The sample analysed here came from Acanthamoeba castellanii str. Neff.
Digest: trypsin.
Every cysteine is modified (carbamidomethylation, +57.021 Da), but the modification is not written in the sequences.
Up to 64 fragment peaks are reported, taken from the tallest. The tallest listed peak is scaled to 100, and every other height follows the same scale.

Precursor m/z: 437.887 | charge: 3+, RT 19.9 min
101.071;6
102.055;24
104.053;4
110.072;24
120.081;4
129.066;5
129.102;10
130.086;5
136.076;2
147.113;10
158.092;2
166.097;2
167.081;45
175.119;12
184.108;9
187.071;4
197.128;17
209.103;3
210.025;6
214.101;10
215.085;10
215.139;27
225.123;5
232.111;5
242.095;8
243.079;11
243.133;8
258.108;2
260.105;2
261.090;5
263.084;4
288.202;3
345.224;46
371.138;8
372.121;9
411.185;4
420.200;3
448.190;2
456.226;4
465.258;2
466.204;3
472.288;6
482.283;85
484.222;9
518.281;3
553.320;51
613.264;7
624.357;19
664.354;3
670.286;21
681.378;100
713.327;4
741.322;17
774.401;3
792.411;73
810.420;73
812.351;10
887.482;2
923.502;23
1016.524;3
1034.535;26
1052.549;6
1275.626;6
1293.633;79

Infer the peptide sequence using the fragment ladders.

A neutral mass of 1310.639 Da follows from the precursor at m/z 437.887 with charge 3+.

y series, C-terminal end first, starting from the mass of water plus a proton (19.018):
y1 175.119: +156.101 = R
y2 288.202: +113.083 = L/I
y3 345.224: +57.022 = G
y4 482.283: +137.059 = H
y5 553.320: +71.037 = A
y6 624.357: +71.037 = A
y7 681.378: +57.021 = G
y8 810.420: +129.042 = E
y9 923.502: +113.082 = L/I
y10 1052.549: +129.047 = E
What is left from the last y ion to MH+: 259.10 = a gap, perhaps C(+57.02) + V, or M + Q

Putting the steps together: {259.10}ELEGAAHGLR. This is not a full sequence. Mass does not tell L from I, so L stands for either.

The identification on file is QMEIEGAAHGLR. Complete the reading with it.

259.10 = QM (calculated 259.099)
The whole peptide comes to 1310.640 Da, against 1310.639 measured.

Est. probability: 99%
Peak assignments:
mz,ion
101.071,a1
102.055,imm(E)
104.053,imm(M)
110.072,imm(H)
129.066,int GA
158.092,y1-NH3
175.119,y1
187.071,int EG
209.103,int AH
215.139,int EI-CO
225.123,int EI-H2O
232.111,a2
242.095,b2-H2O
243.079,b2-NH3
243.133,int EI
258.108,int EGA
260.105,b2
261.090,int ME
288.202,y2
345.224,y3
371.138,b3-H2O
372.121,b3-NH3
465.258,y4-NH3
482.283,y4
484.222,b9^2
553.320,y5
613.264,b5-H2O
624.357,y6
664.354,y7-NH3
670.286,b6-H2O
681.378,y7
741.322,b7-H2O
792.411,y8-H2O
810.420,y8
923.502,y9
1034.535,y10-H2O
1052.549,y10